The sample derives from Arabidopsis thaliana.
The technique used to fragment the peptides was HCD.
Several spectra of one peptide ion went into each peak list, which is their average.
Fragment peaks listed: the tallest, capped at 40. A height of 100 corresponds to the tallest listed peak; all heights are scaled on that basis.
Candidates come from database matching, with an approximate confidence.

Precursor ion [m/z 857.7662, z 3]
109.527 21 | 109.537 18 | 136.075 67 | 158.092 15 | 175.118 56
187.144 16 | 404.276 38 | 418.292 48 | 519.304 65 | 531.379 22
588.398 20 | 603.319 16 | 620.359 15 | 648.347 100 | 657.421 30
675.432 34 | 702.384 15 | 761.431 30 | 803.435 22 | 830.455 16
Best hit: [iTRAQ8plex]-VDEISQTIDSDNFTVQNSVR
ID confidence: 90%
Modified residues: an iTRAQ 8-plex tag on the N-terminus | Protein: Probable plastid-lipid-associated protein 2, chloroplastic (PAP2, O49629) | Protein positions: 162-181 | Organism: Arabidopsis thaliana | Residues the ladder does not order: S5-F13, Q16-V19
Ion assignments: y(1) +R (175.12), y(5) (603.32), y(6) +V (702.38), y(7) +T (803.44), b(1) +[iTRAQ8plex]-V (404.28), b(2) +D (519.30), b(3) +E (648.35), b(4) +I (761.43), y(1)-17 (158.09), b(5)-18 (830.46), a(3) (620.36)